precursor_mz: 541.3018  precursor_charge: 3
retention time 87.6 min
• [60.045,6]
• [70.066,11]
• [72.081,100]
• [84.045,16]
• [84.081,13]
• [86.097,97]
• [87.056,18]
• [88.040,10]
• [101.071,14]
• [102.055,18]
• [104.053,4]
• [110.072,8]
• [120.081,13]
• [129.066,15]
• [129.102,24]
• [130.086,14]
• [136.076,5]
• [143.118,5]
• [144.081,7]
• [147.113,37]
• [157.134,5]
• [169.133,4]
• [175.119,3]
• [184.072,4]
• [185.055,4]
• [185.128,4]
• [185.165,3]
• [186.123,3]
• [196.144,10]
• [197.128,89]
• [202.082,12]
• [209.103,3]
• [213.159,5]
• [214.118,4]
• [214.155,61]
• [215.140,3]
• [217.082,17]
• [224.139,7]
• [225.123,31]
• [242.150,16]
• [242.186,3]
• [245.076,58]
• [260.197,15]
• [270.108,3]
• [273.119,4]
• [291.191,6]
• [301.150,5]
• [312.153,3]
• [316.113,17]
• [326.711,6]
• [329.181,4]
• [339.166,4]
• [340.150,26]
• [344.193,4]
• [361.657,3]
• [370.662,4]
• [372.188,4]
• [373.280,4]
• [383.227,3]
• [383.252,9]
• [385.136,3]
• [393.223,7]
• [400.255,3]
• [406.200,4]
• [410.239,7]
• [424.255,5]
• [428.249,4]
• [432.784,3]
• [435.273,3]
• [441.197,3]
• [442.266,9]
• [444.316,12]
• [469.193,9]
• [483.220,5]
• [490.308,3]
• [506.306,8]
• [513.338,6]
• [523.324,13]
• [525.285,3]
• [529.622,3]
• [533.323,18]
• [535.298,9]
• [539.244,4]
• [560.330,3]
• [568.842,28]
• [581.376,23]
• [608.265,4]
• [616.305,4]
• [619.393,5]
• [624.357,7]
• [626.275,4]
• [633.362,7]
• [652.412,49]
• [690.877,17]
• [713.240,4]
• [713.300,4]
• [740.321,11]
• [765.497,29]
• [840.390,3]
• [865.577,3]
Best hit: QIDEASNVLAHALLK - secure, 99%
PTMs: none | Precursor error: +0.0 ppm | Explained intensity: 77% | Bonds covered: 12 of 14 | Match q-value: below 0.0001
Interpreted peaks: y1 147.11; y2 260.20; y3 373.28; y4 444.32; y5 581.38; y5^2 291.19; y6 652.41; y6^2 326.71; y7 765.50; y7^2 383.25; y8^2 432.78; y10^2 533.32; y11^2 568.84; y12^2 633.36; y13^2 690.88; b2 242.15; y1-18 129.10; y1-17 130.09; y2-18 242.19; y11-17^2 560.33; y12-18^2 624.36; b2-18 224.14; b2-17 225.12; b3-18 339.17; b3-17 340.15; b4-17 469.19; b5-18 539.24; b6-18 626.28; b7-18 740.32; b12-18^2 616.31; a1 101.07; a2 214.16; a3 329.18; precursor-18^3 535.30; internal LA-28 157.13; internal SN-18 184.07; internal LA 185.13; internal VL-28 185.17; internal NV-28 186.12; internal SN 202.08; internal AH 209.10; internal VL 213.16; internal NV 214.12; internal DE-28 217.08; internal DE 245.08; internal ASN 273.12; internal SNV 301.15; internal DEA 316.11; internal ASNV 372.19; internal LAHA 393.22; internal HALL 435.27; S immonium 60.05; V immonium 72.08; E-18 immonium 84.05; K-17 immonium 84.08; L/I immonium 86.10; N immonium 87.06; D immonium 88.04; E immonium 102.06; H immonium 110.07

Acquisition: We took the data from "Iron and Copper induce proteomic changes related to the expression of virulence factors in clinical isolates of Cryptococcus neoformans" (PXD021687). The sample was taken from Cryptococcus neoformans VNI. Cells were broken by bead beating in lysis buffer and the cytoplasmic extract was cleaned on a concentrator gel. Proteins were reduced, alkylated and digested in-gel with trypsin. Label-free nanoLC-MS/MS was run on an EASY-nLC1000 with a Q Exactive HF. Sample details: strain: clinical isolate 2807 (VNI); material: cytoplasmic protein extract of yeast cells; medium: minimal medium. The proteins underwent trypsin digestion. Instrument for these spectra: Q Exactive HF.